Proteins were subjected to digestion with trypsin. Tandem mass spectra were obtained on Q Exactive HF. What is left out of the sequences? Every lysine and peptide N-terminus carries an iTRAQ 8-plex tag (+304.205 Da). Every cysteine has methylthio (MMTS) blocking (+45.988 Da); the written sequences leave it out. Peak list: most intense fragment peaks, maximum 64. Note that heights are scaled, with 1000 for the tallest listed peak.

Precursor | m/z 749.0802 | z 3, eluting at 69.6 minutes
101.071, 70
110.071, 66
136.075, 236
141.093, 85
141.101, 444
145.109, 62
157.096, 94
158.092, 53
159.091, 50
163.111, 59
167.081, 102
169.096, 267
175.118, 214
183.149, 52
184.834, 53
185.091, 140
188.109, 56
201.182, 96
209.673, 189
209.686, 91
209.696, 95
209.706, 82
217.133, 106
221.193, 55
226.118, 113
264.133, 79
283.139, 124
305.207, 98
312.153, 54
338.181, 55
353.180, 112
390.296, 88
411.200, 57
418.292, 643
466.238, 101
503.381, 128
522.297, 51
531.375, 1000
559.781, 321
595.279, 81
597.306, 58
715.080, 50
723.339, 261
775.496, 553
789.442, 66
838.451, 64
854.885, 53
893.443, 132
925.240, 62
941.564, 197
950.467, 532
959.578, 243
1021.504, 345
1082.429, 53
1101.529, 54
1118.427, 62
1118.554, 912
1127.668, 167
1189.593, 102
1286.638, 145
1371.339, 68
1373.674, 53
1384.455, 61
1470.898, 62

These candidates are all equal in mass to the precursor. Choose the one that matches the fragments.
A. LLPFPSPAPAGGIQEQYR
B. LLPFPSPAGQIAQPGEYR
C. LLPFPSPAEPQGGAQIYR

A - LLPFPSPAPAGGIQEQYR. b and y ions that find a matching peak: 18 for A, 12 for B and 12 for C.

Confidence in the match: almost certain
Peak assignments:
- 175.118: y1
- 338.181: y2
- 466.238: y3
- 595.279: y4
- 723.339: y5
- 893.443: y7
- 950.467: y8
- 1021.504: y9
- 1118.554: y10
- 559.781: y10²⁺
- 1189.593: y11
- 1286.638: y12
- 1373.674: y13
- 418.292: b1
- 531.375: b2
- 775.496: b4
- 959.578: b6
- 1127.668: b8
- 158.092: y1-NH3
- 1101.529: y10-NH3
- 941.564: b6-H2O
- 390.296: a1
- 503.381: a2
- 141.101: int PA-CO
- 157.096: int PS-CO
- 167.081: int PS-H2O
- 169.096: int PA
- 185.091: int PS
- 226.118: int PAG
- 283.139: int PAGG
- 353.180: int PSPA
- 101.071: immonium Q
- 136.075: immonium Y